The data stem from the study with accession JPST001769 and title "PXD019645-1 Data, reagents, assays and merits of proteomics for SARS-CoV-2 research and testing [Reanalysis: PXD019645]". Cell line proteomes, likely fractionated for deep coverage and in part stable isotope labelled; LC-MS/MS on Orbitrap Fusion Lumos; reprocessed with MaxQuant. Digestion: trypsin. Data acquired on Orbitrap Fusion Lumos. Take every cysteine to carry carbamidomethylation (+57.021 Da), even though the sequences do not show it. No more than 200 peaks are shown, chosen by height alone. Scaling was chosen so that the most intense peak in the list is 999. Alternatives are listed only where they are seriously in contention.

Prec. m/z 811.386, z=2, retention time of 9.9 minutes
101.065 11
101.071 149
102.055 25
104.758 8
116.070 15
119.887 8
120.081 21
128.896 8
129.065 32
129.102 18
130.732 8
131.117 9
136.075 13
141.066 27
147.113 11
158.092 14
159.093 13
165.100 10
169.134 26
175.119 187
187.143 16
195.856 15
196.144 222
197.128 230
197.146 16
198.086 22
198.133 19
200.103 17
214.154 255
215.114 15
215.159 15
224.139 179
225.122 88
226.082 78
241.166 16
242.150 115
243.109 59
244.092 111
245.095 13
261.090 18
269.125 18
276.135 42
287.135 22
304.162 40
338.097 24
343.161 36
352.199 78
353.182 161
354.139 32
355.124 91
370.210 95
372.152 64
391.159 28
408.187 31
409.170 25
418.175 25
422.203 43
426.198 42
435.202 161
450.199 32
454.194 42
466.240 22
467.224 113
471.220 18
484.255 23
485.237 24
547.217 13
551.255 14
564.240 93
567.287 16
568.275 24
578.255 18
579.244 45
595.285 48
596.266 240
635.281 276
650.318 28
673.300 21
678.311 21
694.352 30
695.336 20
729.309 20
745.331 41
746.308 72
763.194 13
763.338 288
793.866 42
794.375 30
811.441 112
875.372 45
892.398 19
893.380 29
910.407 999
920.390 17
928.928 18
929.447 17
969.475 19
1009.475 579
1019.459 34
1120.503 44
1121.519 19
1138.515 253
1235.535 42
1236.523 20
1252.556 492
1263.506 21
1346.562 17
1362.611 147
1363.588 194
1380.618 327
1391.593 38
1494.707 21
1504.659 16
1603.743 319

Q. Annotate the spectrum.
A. 101.071 = a1, 102.055 = imm(E), 120.081 = imm(F), 158.092 = y1-NH3, 175.119 = y1, 200.103 = QA internal, 214.154 = a2, 215.114 = QN-CO internal, 215.159 = a2 M+1, 224.139 = b2-H2O, 225.122 = b2-NH3, 226.082 = NE-H2O internal, 242.150 = b2, 243.109 = QN internal, 244.092 = NE internal, 245.095 = NE internal M+1, 261.090 = EM internal, 276.135 = FQ internal, 287.135 = y2-NH3, 304.162 = y2, 343.161 = NEV internal, 352.199 = b3-H2O, 353.182 = b3-NH3, 354.139 = QNE-H2O internal, 370.210 = b3, 372.152 = QNE internal, 418.175 = y3-NH3, 435.202 = y3, 466.240 = b4-H2O, 467.224 = b4-NH3, 471.220 = QNEV internal, 484.255 = b4, 485.237 = LQNE internal, 547.217 = y4-NH3, 564.240 = y4, 595.285 = b5-H2O, 596.266 = b5-NH3, 635.281 = y5, 694.352 = b6-H2O, 695.336 = b6-NH3, 745.331 = y6-H2O, 746.308 = y6-NH3, 763.338 = y6, 892.398 = y7-H2O, 893.380 = y7-NH3, 910.407 = y7, 969.475 = b8-H2O, 1009.475 = y8, 1120.503 = y9-H2O, 1138.515 = y9, 1235.535 = y10-NH3, 1252.556 = y10, 1362.611 = y11-H2O, 1363.588 = y11-NH3, 1380.618 = y11

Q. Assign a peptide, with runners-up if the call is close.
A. QLQNEVFQAEMER
Conf.: secure, 99%
Could also be: none

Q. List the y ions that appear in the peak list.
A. y1, y2, y3, y4, y5, y6, y7, y8, y9, y10 and y11.